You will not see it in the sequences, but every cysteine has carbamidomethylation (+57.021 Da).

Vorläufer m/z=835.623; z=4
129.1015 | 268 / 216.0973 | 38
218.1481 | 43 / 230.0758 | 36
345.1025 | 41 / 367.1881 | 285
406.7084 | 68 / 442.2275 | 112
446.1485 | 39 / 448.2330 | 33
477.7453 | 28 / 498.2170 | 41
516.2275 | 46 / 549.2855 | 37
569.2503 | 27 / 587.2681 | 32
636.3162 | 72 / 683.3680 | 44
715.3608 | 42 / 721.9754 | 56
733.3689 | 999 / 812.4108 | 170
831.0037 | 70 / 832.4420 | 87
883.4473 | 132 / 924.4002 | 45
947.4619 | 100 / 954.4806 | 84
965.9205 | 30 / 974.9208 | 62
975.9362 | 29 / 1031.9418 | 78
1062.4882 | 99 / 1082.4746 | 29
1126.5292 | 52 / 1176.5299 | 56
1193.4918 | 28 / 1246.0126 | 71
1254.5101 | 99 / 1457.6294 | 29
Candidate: SGLKPAEEAAGDSDEKM(ox)DTNTNDDVPSTTEAK - 99%
Mods: oxidation on M17 | Theoretical neutral mass: 3338.4580 Da | Bond coverage: 18 of 31 | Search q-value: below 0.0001 | Source protein: SWI/SNF complex subunit SMARCC2 (swsn-1, H8ESF3) | Protein positions: 408-439 | Species: Caenorhabditis elegans | Measured neutral mass: 3338.463 Da
Peak labels:
y2 218.1481
y4 448.2330
y5 549.2855
y6 636.3162
y7 733.3689
y7^2 367.1881
y8 832.4420
y9 947.4619
y10 1062.4882
y11 1176.5299
y22^2 1193.4918
b7 683.3680
b8 812.4108
b8^2 406.7084
b9 883.4473
b9^2 442.2275
b10 954.4806
b10^2 477.7453
b12 1126.5292
b15 1457.6294
b18^2 924.4002
b19^2 974.9208
b20^2 1031.9418
b21^2 1082.4746
b21^3 721.9754
b24^2 1254.5101
y1-H2O 129.1015
y7-H2O 715.3608
b19-H2O^2 965.9205
int(TN) 216.0973
int(ND) 230.0758
int(NDD) 345.1025
int(TNDD) 446.1485
int(PAEEA) 498.2170
int(PSTTE) 516.2275
int(PAEEAA) 569.2503
int(PSTTEA) 587.2681

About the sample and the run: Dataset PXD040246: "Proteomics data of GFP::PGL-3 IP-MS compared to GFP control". organism=Caenorhabditis elegans. Sample details: material: embryos; treatment: heat stress (26 °C); extract: GFP-Trap immunoprecipitation. The sample was digested using trypsin. Recorded with HCD fragmentation (instrument: Orbitrap Exploris 480).